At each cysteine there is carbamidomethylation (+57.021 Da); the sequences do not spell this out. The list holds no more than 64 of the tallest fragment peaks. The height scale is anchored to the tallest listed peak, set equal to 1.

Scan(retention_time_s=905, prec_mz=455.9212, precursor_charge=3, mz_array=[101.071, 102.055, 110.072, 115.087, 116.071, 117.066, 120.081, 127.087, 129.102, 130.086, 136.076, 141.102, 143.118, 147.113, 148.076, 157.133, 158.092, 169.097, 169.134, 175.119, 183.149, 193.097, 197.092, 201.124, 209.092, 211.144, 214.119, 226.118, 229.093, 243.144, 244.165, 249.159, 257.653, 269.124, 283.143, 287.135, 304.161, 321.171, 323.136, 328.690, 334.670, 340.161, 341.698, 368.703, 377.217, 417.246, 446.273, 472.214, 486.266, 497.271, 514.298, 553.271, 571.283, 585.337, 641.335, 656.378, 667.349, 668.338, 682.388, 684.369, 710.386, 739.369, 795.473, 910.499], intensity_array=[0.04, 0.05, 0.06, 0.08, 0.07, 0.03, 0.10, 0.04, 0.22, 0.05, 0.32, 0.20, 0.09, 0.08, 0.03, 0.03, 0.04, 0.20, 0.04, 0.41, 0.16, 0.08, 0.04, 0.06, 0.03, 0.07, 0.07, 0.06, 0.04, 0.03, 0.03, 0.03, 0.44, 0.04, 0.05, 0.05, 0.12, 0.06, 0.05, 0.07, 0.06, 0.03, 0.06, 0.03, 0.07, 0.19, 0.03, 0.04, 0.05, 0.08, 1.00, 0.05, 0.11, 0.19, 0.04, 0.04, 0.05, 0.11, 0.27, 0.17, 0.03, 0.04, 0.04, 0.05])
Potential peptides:
1) VNNKDLPAPIER (secure)
Theoretical neutral mass: 1364.7412 Da | Explained intensity: 63% | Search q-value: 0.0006 | Observed mass: 1364.742 Da | Order not shown by the fragments: V1-N2, N3-K4
Identified fragments:
y1: 175.119
y2: 304.161
y3: 417.246
y4: 514.298
y4^2: 257.653
y5: 585.337
y6: 682.388
y6^2: 341.698
y7: 795.473
y8: 910.499
b2: 214.119
b5: 571.283
b6: 684.369
y1-NH3: 158.092
y2-NH3: 287.135
y4-NH3: 497.271
b2-NH3: 197.092
b5-H2O: 553.271
internal PA-CO: 141.102
internal PA: 169.097
internal LP-CO: 183.149
internal LP: 211.144
internal NN: 229.093
internal NK: 243.144
internal NNKD: 472.214
imm E: 102.055

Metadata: Cleavage enzyme: trypsin. Spectra from Q Exactive HF, fragmentation method HCD.